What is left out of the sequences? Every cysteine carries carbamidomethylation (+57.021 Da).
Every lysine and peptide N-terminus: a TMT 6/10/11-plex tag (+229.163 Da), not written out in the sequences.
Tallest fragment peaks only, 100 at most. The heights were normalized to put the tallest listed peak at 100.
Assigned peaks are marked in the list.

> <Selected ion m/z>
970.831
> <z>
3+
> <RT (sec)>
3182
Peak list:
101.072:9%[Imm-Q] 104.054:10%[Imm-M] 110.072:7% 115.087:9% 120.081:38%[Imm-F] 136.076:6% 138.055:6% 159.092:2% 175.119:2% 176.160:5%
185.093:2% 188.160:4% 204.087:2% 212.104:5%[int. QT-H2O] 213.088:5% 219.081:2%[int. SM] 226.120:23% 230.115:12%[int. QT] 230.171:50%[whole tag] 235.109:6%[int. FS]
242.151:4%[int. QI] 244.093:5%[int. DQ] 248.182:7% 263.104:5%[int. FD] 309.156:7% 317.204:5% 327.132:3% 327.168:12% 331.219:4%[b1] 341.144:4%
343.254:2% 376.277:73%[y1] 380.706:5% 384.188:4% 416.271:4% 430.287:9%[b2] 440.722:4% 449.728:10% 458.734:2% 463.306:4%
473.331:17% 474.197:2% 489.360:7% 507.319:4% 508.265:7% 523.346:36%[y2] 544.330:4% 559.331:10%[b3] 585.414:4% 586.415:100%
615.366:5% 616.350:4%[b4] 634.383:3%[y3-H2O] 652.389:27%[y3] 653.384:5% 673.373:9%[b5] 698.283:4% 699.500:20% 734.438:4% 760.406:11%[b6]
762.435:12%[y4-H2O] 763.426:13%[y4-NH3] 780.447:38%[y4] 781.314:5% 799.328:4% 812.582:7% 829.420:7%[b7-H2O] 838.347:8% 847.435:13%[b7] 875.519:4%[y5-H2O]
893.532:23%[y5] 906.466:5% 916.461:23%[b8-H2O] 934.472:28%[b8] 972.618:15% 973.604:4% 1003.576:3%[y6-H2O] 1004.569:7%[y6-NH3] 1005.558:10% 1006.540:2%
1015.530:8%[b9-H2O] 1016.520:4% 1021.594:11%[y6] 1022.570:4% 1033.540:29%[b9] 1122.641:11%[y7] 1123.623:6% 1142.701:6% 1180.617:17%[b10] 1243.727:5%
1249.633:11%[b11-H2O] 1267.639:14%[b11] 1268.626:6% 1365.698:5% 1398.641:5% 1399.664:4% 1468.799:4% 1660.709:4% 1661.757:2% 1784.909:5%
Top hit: TVEGGSSSVFSMFDQTQIQEFK [confident]
Formula: C123[13C]8H202N28[15N]2O42S
Calculated mass: 2909.4523 Da
Bond coverage: 18 of 21
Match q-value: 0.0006
Source protein: Myosin regulatory light chain 11 (MYL11, Q96A32)
Residues: 10-31
Taxon: Homo sapiens
Residues whose order the peaks leave open: M12-Q15

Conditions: The sample originates from Homo sapiens. Quantitative proteomics comparing synovial tissue from rheumatoid arthritis and osteoarthritis patients undergoing joint replacement. Patient samples were pooled into three groups per disease, TMT-labelled, combined into one multiplex and fractionated by high pH reversed phase; each run is one fraction of the mixed sample. Sample conditions: run type: fraction series; material: synovial tissue; mixed groups: rheumatoid arthritis pools and osteoarthritis pools; extract: high pH reversed-phase peptide fraction. The proteins were cleaved with trypsin. MS/MS on Q Exactive, fragmentation by HCD.